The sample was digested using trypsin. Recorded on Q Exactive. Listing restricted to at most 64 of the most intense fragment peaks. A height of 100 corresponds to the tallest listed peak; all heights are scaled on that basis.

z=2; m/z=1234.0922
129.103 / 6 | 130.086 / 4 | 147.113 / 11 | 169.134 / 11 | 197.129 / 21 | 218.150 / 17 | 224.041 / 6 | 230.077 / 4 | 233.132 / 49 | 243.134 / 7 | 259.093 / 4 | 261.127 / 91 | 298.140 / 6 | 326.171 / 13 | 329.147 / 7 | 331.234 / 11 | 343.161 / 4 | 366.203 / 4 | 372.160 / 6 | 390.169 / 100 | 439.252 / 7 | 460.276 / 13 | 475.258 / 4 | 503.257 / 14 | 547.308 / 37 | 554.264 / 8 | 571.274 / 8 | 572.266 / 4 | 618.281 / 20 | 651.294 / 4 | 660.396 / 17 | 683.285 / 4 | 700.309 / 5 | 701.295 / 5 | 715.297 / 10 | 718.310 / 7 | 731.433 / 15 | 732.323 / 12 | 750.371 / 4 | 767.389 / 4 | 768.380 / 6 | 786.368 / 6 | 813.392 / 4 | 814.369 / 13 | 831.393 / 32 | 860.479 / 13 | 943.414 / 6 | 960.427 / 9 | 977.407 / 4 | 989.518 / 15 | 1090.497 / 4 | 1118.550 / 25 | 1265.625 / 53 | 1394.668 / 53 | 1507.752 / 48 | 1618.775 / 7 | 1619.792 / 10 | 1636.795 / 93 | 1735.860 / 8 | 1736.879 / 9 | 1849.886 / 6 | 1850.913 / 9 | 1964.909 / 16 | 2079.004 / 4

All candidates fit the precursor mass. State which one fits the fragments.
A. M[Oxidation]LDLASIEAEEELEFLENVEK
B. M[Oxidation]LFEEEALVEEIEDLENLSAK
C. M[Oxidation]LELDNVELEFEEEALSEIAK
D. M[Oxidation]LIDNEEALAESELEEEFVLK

Answer: C
Matched b and y ions: 3 for A, 3 for B, 23 for C and 4 for D.

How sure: almost certain, 99%
Labelled peaks:
ion	m/z
y1-H2O	129.103
y1-NH3	130.086
y1	147.113
b2-CH4SO	197.129
y2	218.150
int. DN	230.077
a2	233.132
int. LE	243.134
int. EE	259.093
b2	261.127
b3-CH4SO	326.171
int. DNV	329.147
y3	331.234
int. LDN	343.161
b3-H2O	372.160
b3	390.169
b4-CH4SO	439.252
y4	460.276
a4	475.258
b4	503.257
y5	547.308
b5	618.281
y6	660.396
b6-NH3	715.297
y7	731.433
b6	732.323
b7-CH4SO	767.389
b7-NH3	814.369
b7	831.393
y8	860.479
b8-NH3	943.414
b8	960.427
y9	989.518
y10	1118.550
y11	1265.625
y12	1394.668
y13	1507.752
y14-H2O	1618.775
y14	1636.795
y15	1735.860
y16	1849.886